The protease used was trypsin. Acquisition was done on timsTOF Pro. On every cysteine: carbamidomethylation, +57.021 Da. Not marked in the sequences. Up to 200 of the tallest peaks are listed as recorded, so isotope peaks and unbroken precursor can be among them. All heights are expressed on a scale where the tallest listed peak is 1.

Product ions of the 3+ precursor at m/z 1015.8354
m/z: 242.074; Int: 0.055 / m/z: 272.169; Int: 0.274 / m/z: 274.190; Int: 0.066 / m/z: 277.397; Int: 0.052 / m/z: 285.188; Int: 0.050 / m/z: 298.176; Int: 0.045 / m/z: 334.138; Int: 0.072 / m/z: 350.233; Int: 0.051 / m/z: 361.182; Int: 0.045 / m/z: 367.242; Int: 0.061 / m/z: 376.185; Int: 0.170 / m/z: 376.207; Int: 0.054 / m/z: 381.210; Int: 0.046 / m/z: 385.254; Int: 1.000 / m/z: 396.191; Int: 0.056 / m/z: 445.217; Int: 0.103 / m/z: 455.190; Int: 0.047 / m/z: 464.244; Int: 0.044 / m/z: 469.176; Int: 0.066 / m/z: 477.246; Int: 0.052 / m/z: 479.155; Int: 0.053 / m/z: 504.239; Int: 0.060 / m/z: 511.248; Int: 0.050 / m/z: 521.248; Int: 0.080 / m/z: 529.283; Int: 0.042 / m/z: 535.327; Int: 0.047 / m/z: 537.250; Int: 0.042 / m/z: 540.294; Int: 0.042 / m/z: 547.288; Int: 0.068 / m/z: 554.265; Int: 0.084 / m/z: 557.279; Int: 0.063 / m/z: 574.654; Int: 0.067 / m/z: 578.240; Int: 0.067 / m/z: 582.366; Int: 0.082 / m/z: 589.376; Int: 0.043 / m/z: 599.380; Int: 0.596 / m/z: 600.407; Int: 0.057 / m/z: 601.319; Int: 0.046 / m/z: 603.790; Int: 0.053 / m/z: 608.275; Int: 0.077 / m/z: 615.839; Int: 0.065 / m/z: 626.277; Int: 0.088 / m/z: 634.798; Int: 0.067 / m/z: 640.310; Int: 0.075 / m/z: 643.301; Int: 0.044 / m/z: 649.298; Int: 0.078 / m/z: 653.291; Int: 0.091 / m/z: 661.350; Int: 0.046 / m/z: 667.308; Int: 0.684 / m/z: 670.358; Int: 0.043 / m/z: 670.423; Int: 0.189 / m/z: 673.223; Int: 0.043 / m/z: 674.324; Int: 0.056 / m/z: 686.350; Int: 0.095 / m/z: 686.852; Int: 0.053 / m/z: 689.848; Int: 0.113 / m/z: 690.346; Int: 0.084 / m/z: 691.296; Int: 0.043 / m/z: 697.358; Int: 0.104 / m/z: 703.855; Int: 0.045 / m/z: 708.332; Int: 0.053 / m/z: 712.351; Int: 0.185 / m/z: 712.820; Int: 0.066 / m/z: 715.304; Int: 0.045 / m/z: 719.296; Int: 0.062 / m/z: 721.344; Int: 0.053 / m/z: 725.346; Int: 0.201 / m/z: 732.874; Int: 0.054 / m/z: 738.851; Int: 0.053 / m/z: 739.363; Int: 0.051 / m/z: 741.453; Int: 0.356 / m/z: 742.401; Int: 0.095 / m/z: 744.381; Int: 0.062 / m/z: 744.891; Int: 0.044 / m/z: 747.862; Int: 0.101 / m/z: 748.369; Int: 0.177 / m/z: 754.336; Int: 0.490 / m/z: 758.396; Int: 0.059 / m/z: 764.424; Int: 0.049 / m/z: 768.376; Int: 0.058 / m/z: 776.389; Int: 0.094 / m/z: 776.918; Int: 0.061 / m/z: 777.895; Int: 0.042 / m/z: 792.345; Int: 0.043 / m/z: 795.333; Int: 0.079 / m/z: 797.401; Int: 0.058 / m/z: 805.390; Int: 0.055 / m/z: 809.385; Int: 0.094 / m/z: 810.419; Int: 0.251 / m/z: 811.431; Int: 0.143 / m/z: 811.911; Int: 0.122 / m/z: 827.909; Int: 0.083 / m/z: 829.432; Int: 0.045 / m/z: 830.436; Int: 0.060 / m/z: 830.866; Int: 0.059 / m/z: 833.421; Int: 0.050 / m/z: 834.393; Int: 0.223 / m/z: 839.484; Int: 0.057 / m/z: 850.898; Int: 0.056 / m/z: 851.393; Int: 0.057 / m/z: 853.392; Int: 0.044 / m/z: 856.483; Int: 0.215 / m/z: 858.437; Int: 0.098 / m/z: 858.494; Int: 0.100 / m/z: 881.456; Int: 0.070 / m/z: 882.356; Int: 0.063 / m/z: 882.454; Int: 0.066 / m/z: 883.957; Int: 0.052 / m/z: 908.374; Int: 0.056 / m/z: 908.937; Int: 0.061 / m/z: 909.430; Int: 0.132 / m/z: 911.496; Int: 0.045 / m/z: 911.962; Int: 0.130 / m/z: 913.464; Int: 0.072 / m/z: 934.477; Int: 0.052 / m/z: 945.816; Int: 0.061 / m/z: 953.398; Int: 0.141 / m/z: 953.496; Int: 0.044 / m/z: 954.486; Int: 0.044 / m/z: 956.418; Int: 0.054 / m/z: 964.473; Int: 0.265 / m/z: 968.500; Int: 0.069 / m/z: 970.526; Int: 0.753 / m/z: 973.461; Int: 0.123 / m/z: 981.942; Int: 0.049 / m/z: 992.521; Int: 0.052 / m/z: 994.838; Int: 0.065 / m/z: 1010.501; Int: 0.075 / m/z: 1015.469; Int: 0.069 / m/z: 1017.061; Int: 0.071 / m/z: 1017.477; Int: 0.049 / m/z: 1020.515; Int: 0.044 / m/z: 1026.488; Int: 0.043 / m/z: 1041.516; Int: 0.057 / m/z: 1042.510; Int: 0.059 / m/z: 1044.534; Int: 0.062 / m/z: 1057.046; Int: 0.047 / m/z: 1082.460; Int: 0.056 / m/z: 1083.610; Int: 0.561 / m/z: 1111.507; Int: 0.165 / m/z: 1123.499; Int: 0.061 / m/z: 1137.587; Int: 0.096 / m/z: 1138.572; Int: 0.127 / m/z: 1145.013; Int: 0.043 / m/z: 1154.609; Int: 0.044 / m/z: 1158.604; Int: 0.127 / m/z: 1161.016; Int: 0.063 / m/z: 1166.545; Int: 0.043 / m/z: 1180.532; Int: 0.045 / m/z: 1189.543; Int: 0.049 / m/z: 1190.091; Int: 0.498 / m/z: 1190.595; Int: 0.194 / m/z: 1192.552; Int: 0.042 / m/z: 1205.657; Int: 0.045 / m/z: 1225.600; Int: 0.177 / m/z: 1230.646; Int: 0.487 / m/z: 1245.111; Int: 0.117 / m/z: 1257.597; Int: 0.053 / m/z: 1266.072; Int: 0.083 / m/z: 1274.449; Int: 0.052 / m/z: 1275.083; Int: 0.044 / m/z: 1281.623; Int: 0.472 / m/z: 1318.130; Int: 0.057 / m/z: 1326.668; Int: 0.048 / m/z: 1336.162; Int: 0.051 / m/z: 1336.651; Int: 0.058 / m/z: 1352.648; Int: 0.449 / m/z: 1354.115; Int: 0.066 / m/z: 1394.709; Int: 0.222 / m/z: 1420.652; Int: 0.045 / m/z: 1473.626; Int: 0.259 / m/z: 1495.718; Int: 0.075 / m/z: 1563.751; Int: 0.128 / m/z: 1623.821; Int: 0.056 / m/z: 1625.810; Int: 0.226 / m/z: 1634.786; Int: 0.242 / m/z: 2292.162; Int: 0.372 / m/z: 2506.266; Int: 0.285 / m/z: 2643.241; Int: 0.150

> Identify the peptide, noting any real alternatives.
FDIYQSPLM[+15.9949]IGAAASAYM[+15.9949]INDAATILPR
Match confidence: 99%

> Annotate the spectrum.
- 272.169: y2
- 385.254: y3
- 599.380: y5
- 670.423: y6
- 741.453: y7
- 856.483: y8
- 970.526: y9
- 1083.610: y10
- 1230.646: y11
- 697.358: y12++
- 732.874: y13++
- 776.389: y14++
- 811.911: y15++
- 1041.516: y20++
- 2292.162: y22
- 1190.091: y23++
- 376.185: b3
- 667.308: b5
- 754.336: b6
- 964.473: b8
- 1111.507: b9
- 1281.623: b11
- 1352.648: b12
- 367.242: y3-H2O
- 953.496: y9-NH3
- 1137.587: y22-H2O++
- 649.298: b5-H2O
- 1563.751: b15-H2O
- 1634.786: b16-H2O
- 2643.241: b25-H2O
- 298.176: int. SPL
- 469.176: int. SAYM[+15.9949]
- 1190.595: y23++ isotope

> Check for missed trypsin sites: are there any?
Missed cleavages: none.

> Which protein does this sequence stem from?
Vitellogenin 2 (LOC109046983, A0A8C1RVD0, Cyprinus carpio), residues 633 to 660; number of other genes with the same peptide: 1.

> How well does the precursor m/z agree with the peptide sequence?
The deviation from the calculated m/z of 1015.8402 is -4.7 ppm.

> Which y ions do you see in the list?
y2, y3, y5, y6, y7, y8, y9, y10, y11, y12, y13, y14, y15, y20, y22 and y23.